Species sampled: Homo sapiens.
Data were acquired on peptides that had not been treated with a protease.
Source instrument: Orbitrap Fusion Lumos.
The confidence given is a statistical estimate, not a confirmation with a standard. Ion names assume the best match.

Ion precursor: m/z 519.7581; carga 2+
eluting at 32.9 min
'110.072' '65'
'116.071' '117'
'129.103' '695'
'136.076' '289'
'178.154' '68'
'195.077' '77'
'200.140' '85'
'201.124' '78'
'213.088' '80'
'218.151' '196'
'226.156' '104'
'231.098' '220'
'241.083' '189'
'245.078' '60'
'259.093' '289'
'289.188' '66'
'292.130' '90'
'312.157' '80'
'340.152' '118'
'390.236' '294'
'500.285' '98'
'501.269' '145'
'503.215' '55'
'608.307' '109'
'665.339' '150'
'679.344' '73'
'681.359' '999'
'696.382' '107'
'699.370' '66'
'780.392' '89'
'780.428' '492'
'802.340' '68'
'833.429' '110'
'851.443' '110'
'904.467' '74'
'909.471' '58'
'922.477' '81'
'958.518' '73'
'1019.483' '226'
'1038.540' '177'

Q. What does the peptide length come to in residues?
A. 9 amino acid residues.

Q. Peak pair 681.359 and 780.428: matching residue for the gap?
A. The spacing comes out at 99.069. That corresponds to valine (V), residue mass 99.068.

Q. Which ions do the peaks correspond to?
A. {"681.359": "y(6)", "780.428": "y(7)", "390.236": "y(4)", "259.093": "b(2)", "136.076": "Imm-Y", "231.098": "a(2)", "218.151": "y(2)", "241.083": "b(2)-H2O", "501.269": "y(5)-NH3", "340.152": "b(3)-H2O", "500.285": "y(5)-H2O", "292.130": "int(YQ)", "200.140": "y(2)-H2O", "201.124": "y(2)-NH3", "289.188": "y(3)", "909.471": "y(8)", "503.215": "b(4)-H2O"}

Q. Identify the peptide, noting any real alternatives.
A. EEVYQTAKA
Conf.: secure
Not ruled out: none

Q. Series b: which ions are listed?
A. b2.

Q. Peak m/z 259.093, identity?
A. m/z 259.093: b(2), the first 2 residues (EE), charge 1+.

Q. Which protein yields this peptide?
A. Short-chain dehydrogenase/reductase 3 (DHRS3, O75911), residues 101 to 109.

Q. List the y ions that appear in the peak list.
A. y2, y3, y4, y6, y7 and y8.